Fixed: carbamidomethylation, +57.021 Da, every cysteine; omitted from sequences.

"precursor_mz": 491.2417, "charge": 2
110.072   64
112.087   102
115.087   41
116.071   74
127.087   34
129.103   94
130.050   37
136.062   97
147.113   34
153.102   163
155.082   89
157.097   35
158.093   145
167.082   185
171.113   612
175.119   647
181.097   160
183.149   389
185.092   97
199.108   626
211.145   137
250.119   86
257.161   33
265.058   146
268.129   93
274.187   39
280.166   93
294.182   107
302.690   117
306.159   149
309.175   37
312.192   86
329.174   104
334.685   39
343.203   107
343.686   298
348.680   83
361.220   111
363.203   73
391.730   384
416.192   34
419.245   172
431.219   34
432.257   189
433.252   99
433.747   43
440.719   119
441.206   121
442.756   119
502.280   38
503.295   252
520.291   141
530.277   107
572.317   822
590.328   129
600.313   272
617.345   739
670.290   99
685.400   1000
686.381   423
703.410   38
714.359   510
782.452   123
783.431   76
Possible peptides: {"TPLS(ph)AASVR": "99%"}
Mods: phosphorylation on S4
Molecular formula: C38H69N12O16P
Monoisotopic mass: 980.4692 Da
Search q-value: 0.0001
Source protein: Uncharacterized protein (NCU03035, Q7SDH3)
Position in protein: 256-264
Taxon: Neurospora crassa
Measured neutral mass: 980.469 Da
Order not shown by the fragments: none
Fragment annotation: 175.119 [y1], 274.187 [y2], 361.220 [y3], 432.257 [y4], 503.295 [y5], 670.290 [y6], 440.719 [y8++], 199.108 [b2], 312.192 [b3], 158.093 [y1-NH3], 257.161 [y2-NH3], 572.317 [y6-H3PO4], 685.400 [y7-H3PO4], 782.452 [y8-H3PO4], 391.730 [y8-H3PO4++], 181.097 [b2-H2O], 294.182 [b3-H2O], 171.113 [a2], 183.149 [int PL-CO], 211.145 [int PL], 112.087 [Imm-R-NH3]

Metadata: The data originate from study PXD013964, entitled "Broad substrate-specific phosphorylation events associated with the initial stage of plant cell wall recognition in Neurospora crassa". Species: Neurospora crassa. Conditions of this sample: strain: FGSC 2489; genotype: wild type; medium: Vogel's salts, pre-grown on 2% sucrose; treatment: D-xylose; dose: 2 mM; time: 2 minute; extract: IMAC phosphopeptide enrichment. Proteins were cut into peptides with trypsin. Measured on Q Exactive.